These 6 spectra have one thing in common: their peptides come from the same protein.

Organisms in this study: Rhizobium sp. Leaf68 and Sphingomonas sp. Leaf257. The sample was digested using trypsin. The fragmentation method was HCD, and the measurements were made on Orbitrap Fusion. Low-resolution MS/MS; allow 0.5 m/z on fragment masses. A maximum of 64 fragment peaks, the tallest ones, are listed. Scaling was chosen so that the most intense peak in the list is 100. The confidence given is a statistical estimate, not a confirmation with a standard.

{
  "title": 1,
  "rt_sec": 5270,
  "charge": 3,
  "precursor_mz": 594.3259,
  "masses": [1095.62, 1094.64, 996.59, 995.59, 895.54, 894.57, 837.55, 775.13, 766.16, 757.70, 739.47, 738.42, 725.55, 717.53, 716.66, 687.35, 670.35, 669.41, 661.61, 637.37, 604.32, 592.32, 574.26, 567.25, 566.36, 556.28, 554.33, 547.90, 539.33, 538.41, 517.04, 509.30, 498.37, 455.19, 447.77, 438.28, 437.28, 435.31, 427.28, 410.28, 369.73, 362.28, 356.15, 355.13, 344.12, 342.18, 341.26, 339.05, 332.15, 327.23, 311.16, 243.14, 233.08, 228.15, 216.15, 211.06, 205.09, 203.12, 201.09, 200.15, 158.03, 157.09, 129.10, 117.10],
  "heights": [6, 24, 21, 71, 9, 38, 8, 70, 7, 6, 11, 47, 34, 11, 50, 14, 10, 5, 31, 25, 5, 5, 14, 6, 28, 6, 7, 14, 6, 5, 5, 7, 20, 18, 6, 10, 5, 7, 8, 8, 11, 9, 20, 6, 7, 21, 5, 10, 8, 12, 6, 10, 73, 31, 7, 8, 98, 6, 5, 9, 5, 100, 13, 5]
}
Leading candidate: TMVQNLVTGVTAGFSKK
Est. probability: 99%
Marked peaks:
| m/z | ion |
|---|---|
| 129.10 | y1-H2O |
| 205.09 | a2 |
| 233.08 | b2 |
| 332.15 | b3 |
| 362.28 | y3 |
| 369.73 | y7^2 |
| 410.28 | y8-H2O^2 |
| 447.77 | y9^2 |
| 498.37 | y10^2 |
| 509.30 | y4 |
| 547.90 | y11^2 |
| 556.28 | b5-H2O |
| 566.36 | y5 |
| 567.25 | y5+i |
| 574.26 | b5 |
| 604.32 | y12^2 |
| 637.37 | y6 |
| 661.61 | y13^2 |
| 669.41 | b6-H2O |
| 670.35 | b6-NH3 |
| 687.35 | b6 |
| 725.55 | y14^2 |
| 738.42 | y7 |
| 739.47 | y7+i |
| 775.13 | y15^2 |
| 837.55 | y8 |
| 894.57 | y9 |
| 895.54 | y9+i |
| 995.59 | y10 |
| 996.59 | y10+i |
| 1094.64 | y11 |
| 1095.62 | y11+i |

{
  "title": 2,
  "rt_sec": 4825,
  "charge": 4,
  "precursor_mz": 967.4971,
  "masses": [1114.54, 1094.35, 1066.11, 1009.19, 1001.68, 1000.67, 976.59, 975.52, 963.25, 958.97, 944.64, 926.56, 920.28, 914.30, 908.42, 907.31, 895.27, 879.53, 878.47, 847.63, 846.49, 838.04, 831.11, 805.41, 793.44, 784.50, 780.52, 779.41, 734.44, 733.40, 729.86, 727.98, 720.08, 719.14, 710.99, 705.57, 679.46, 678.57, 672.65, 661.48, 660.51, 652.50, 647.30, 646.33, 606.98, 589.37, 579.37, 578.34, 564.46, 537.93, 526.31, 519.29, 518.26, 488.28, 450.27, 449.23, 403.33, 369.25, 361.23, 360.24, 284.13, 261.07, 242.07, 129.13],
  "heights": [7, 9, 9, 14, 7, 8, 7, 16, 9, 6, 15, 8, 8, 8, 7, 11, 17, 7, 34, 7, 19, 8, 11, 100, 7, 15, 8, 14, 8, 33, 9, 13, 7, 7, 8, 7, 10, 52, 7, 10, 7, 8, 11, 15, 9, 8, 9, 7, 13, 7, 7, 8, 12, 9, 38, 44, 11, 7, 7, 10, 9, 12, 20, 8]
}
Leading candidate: LQLGYSHDVNIDVPEGLEVKTPDATTVEISGADKQK
Est. probability: 99%
Marked peaks:
| m/z | ion |
|---|---|
| 129.13 | y1-H2O |
| 242.07 | b2 |
| 403.33 | y3 |
| 488.28 | y9^2 |
| 518.26 | y4 |
| 537.93 | y10^2 |
| 564.46 | b10^2 |
| 589.37 | y5 |
| 646.33 | y6 |
| 678.57 | b12^2 |
| 727.98 | b13^2 |
| 729.86 | y21^3 |
| 733.40 | y7 |
| 734.44 | y7+i |
| 805.41 | y23^3 |
| 831.11 | y16^2 |
| 846.49 | y8 |
| 847.63 | y8+i |
| 895.27 | y17^2 |
| 914.30 | b8 or y26^3 |
| 944.64 | y18^2 |
| 963.25 | p-H2O^4 |
| 975.52 | y9 |
| 976.59 | y9+i |
| 1009.19 | y19^2 |
| 1094.35 | y21^2 |

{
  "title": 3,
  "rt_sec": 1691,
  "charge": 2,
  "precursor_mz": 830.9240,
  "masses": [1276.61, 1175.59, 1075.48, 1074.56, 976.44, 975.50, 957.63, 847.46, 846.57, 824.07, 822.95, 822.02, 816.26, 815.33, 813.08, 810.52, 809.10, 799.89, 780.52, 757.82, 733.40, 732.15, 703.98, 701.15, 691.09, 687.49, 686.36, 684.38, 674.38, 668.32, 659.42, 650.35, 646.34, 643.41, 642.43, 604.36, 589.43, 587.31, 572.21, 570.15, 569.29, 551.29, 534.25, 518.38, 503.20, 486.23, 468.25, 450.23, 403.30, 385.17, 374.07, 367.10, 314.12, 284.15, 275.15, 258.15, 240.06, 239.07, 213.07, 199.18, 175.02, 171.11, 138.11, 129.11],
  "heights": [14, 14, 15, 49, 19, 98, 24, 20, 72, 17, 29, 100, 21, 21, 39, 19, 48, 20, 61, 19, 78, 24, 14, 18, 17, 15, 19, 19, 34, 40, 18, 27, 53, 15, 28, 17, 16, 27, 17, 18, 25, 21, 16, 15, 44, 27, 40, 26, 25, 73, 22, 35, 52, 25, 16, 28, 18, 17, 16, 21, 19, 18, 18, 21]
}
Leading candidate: TPDATTVEISGADKQK
Est. probability: 99%
Marked peaks:
| m/z | ion |
|---|---|
| 129.11 | y1-H2O |
| 171.11 | a2 |
| 199.18 | b2 |
| 258.15 | y2-NH3 |
| 275.15 | y2 |
| 314.12 | b3 |
| 367.10 | b4-H2O |
| 385.17 | b4 |
| 403.30 | y3 |
| 468.25 | b5-H2O |
| 486.23 | b5 |
| 518.38 | y4 |
| 569.29 | b6-H2O |
| 587.31 | b6 |
| 589.43 | y5 |
| 646.34 | y6 |
| 668.32 | b7-H2O |
| 674.38 | y13^2 |
| 686.36 | b7 |
| 732.15 | y14^2 |
| 733.40 | y7 |
| 780.52 | y15^2 |
| 815.33 | b8 |
| 822.02 | p-H2O^2 |
| 846.57 | y8 |
| 847.46 | y8+i |
| 975.50 | y9 |
| 976.44 | y9+i |
| 1074.56 | y10 |
| 1075.48 | y10+i |
| 1175.59 | y11 |
| 1276.61 | y12 |

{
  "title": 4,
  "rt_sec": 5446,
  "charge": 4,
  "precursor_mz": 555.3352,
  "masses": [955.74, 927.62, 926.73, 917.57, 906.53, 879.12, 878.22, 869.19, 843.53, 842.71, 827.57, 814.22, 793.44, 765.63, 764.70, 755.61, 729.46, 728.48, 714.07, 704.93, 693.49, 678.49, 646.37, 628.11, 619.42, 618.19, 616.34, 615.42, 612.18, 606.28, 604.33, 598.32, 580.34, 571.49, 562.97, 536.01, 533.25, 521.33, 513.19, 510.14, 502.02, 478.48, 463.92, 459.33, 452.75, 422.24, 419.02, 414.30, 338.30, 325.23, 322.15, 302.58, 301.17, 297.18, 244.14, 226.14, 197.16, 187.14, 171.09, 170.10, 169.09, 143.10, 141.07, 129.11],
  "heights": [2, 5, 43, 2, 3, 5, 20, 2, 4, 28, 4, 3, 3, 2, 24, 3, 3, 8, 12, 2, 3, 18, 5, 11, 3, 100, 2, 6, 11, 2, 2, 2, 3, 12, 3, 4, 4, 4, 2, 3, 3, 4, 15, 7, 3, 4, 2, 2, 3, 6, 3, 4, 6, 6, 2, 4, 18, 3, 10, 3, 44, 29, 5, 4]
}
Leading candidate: AVPVPAGVTATIADKVLSVKGPK
Est. probability: 99%
Marked peaks:
| m/z | ion |
|---|---|
| 129.11 | y1-H2O |
| 143.10 | a2 |
| 171.09 | b2 |
| 226.14 | y2-H2O |
| 244.14 | y2 |
| 301.17 | y3 |
| 414.30 | y8^2 |
| 571.49 | y11^2 |
| 598.32 | y6-NH3 |
| 612.18 | y19-H2O^3 |
| 615.42 | y6 |
| 616.34 | y6+i |
| 618.19 | y19^3 |
| 628.11 | y12^2 |
| 678.49 | y13^2 |
| 714.07 | y14^2 |
| 728.48 | y7 |
| 729.46 | y7+i |
| 764.70 | y15^2 |
| 827.57 | y8 |
| 842.71 | y17^2 |
| 878.22 | y18^2 |
| 926.73 | y19^2 |
| 955.74 | y9 |

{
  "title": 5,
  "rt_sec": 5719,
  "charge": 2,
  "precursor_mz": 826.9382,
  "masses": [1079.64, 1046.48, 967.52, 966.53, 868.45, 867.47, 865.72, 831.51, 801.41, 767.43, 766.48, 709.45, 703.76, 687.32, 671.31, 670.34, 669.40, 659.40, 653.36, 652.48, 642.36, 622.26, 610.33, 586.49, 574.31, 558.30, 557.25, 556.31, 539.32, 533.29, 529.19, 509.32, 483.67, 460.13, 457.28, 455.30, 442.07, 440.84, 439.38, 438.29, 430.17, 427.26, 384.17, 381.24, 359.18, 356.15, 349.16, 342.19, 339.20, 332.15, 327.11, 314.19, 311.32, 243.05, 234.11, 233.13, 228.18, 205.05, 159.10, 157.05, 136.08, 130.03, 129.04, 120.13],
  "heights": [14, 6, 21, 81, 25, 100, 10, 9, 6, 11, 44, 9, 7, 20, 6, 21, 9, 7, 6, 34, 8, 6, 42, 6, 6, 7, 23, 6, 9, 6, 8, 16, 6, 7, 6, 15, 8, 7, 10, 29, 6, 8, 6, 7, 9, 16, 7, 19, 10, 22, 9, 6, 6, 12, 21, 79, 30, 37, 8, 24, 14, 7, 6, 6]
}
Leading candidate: TMVQNLVTGVTAGFSK
Est. probability: 99%
Marked peaks:
| m/z | ion |
|---|---|
| 120.13 | imm(F) |
| 129.04 | y1-H2O |
| 130.03 | y1-NH3 |
| 205.05 | a2 |
| 233.13 | b2 |
| 234.11 | y2 |
| 314.19 | b3-H2O |
| 332.15 | b3 |
| 381.24 | y3 |
| 438.29 | y4 |
| 439.38 | y4+i |
| 460.13 | b4 |
| 509.32 | y5 |
| 556.31 | b5-H2O |
| 557.25 | b5-NH3 |
| 558.30 | b5-NH3+i |
| 574.31 | b5 |
| 610.33 | y6 |
| 652.48 | y13-H2O^2 |
| 659.40 | a6 |
| 669.40 | b6-H2O |
| 670.34 | b6-NH3 |
| 671.31 | b6-NH3+i |
| 687.32 | b6 |
| 709.45 | y7 |
| 766.48 | y8 |
| 767.43 | y8+i |
| 867.47 | y9 |
| 868.45 | y9+i |
| 966.53 | y10 |
| 967.52 | y10+i |
| 1079.64 | y11 |

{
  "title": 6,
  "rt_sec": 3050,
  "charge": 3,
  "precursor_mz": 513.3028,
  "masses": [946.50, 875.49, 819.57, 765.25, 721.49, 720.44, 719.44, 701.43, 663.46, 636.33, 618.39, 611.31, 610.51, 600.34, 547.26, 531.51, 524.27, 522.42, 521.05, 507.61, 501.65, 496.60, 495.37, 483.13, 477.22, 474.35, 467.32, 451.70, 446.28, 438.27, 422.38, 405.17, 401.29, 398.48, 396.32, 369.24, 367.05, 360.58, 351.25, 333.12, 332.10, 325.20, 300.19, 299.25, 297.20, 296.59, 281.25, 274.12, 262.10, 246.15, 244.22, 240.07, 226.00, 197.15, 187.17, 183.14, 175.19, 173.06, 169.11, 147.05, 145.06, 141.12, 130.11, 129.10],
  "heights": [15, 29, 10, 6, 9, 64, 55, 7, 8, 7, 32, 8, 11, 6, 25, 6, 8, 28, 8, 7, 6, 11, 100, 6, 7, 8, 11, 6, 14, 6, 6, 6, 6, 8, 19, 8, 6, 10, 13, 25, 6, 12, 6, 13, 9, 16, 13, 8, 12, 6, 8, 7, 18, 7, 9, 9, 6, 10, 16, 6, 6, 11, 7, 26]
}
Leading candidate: KAVPVPAGVTATIADK
Est. probability: 99%
Marked peaks:
| m/z | ion |
|---|---|
| 129.10 | y1-H2O |
| 147.05 | y1 |
| 183.14 | b2-NH3 |
| 244.22 | y2-H2O |
| 262.10 | y2 |
| 281.25 | b3-H2O |
| 299.25 | b3 |
| 333.12 | y3 |
| 396.32 | b4 |
| 438.27 | y9^2 |
| 446.28 | y4 |
| 467.32 | a5 |
| 495.37 | b5 |
| 522.42 | y11^2 |
| 547.26 | y5 |
| 600.34 | y6-H2O |
| 618.39 | y6 |
| 663.46 | b7 |
| 701.43 | y7-H2O |
| 719.44 | y7 |
| 720.44 | b8 |
| 721.49 | b8+i |
| 819.57 | b9 |
| 875.49 | y9 |
| 946.50 | y10 |

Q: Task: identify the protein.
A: Large ribosomal subunit protein uL6 (rplF, A0A147ITQ4, Sphingomonas sanguinis).

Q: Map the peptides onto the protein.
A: KAVPVPAGVTATIADK (7-22), AVPVPAGVTATIADKVLSVKGPK (8-30), TMVQNLVTGVTAGFSK (70-85), TMVQNLVTGVTAGFSKK (70-86), LQLGYSHDVNIDVPEGLEVKTPDATTVEISGADKQK (105-140), TPDATTVEISGADKQK (125-140).

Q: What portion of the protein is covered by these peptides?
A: Residues covered: 77; residues in the protein: 177; coverage: 44%.